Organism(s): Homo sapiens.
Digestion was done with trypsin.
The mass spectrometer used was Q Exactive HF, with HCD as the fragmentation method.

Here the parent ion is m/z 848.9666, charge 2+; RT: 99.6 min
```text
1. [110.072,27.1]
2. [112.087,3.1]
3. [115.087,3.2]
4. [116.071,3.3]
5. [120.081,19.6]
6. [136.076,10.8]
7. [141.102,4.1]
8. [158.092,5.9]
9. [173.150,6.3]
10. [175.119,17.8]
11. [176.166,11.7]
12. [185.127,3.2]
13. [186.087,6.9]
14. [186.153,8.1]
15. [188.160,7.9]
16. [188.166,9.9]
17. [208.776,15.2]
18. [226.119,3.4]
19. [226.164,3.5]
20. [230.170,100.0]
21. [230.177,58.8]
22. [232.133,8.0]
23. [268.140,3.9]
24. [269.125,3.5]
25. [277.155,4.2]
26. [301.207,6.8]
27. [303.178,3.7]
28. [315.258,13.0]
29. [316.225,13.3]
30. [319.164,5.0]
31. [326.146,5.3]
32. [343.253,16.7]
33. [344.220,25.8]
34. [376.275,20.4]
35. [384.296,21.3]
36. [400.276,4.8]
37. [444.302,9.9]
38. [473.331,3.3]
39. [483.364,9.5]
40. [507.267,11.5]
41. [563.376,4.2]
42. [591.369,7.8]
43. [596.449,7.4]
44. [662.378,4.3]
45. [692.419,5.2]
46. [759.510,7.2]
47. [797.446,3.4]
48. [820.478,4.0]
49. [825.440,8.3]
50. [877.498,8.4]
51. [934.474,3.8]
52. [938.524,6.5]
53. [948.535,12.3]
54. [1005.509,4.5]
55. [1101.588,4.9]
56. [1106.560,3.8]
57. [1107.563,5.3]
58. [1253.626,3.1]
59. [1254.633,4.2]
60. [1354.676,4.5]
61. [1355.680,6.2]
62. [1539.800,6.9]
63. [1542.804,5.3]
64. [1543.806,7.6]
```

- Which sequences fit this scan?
  1. [+229.1629]-LTFTAGGAIEFGQR | 99%

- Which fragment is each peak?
  intact tag 230.17; Imm-F 120.08; y1 175.12; b1 343.25; a1 315.26; b8 948.54; y4 507.27; b2 444.30; b7 877.50; b3 591.37; int AGG 186.09; y13 M+1 1355.68; y1-NH3 158.09; b4 692.42; y13 1354.68; y10 1005.51; y12 M+1 1254.63; a3 563.38; b6 820.48; y11 1106.56; y9 934.47; y2 303.18; y12 1253.63; Imm-R-NH3 112.09

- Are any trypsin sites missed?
  Zero missed sites.

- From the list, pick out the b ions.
  b1, b2, b3, b4, b6, b7 and b8.

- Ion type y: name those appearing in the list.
  y1, y2, y4, y9, y10, y11, y12 and y13.

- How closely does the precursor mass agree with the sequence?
  Calc. m/z 848.9646, error +2.3 ppm.